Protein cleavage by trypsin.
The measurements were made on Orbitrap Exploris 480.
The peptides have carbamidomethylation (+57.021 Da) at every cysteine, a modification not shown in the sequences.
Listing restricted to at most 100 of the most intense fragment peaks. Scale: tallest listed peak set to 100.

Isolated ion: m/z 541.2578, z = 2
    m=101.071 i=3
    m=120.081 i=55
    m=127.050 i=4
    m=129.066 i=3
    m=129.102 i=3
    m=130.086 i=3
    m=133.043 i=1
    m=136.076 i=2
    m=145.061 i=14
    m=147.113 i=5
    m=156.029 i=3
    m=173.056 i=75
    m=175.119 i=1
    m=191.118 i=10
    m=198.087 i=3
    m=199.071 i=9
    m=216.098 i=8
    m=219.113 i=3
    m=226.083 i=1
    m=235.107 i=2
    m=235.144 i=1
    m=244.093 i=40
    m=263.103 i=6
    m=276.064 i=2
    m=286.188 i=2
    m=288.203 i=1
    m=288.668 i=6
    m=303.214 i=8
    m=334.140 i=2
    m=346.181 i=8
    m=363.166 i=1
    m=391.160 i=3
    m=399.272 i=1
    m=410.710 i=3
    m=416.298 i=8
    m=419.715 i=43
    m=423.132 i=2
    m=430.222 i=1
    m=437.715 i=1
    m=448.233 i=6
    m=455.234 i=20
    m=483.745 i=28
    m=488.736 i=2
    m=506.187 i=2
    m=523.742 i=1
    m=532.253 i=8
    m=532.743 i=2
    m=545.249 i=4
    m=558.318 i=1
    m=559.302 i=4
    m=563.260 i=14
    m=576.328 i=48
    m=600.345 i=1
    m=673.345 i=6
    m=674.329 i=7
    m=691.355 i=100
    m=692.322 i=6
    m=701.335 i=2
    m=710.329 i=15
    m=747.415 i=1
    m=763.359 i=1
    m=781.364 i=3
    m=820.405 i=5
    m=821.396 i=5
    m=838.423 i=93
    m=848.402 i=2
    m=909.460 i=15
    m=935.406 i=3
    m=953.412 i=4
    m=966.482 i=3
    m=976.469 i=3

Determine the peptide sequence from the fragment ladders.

The precursor appears at m/z 541.2578 with charge 2+; its neutral mass is 1080.501 Da.

The y series goes from the C-terminus, and its starting value is water plus a proton (19.018):
y1 147.113: +128.095 = K
y2 303.214: +156.101 = R
y3 416.298: +113.084 = L/I
y4 576.328: +160.030 = C(+57.02)
y5 691.355: +115.027 = D
y6 838.423: +147.068 = F
y7 909.460: +71.037 = A
y8 966.482: +57.022 = G
From the last y ion to the intact peptide (MH+): 115.03 = D

The b series goes from the N-terminus, and its starting value is a proton (1.007):
b2 173.056: +172.049 = a gap that could be D + G
b3 244.093: +71.037 = A
b4 391.160: +147.067 = F
b5 506.187: +115.027 = D
b? 935.406: +429.219 = a stretch of undetermined residues
Going from the last b ion to the whole peptide (MH+ minus water): 128.09 = K

The peptide matched here is DGAFDCLRK; its mass is calculated as 1080.502 Da. The mass differences alone cannot distinguish L from I.

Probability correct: 0.99
Assigned peaks: GA-CO internal (101.071) | immonium F (120.081) | GA internal (129.066) | y1-H2O (129.102) | y1-NH3 (130.086) | immonium C(cam) (133.043) | a2 (145.061) | y1 (147.113) | b2 (173.056) | AF-CO internal (191.118) | a3 (216.098) | AF internal (219.113) | b3-H2O (226.083) | FD-CO internal (235.107) | b3 (244.093) | FD internal (263.103) | DC internal (276.064) | y2-NH3 (286.188) | y4 2+ (288.668) | y2 (303.214) | AFD internal (334.140) | y5 2+ (346.181) | a4 (363.166) | b4 (391.160) | y3-NH3 (399.272) | y6-H2O 2+ (410.710) | y3 (416.298) | y6 2+ (419.715) | FDC internal (423.132) | CLR internal (430.222) | y7 2+ (455.234) | y8 2+ (483.745) | b5 (506.187) | precursor-H2O 2+ (532.253) | precursor-NH3 2+ (532.743) | DCLR internal (545.249) | y4-H2O (558.318) | y4-NH3 (559.302) | y4 (576.328) | y5-H2O (673.345) | y5-NH3 (674.329) | y5 (691.355) | y6-H2O (820.405) | y6-NH3 (821.396) | y6 (838.423) | y7 (909.460) | b8 (935.406) | y8 (966.482)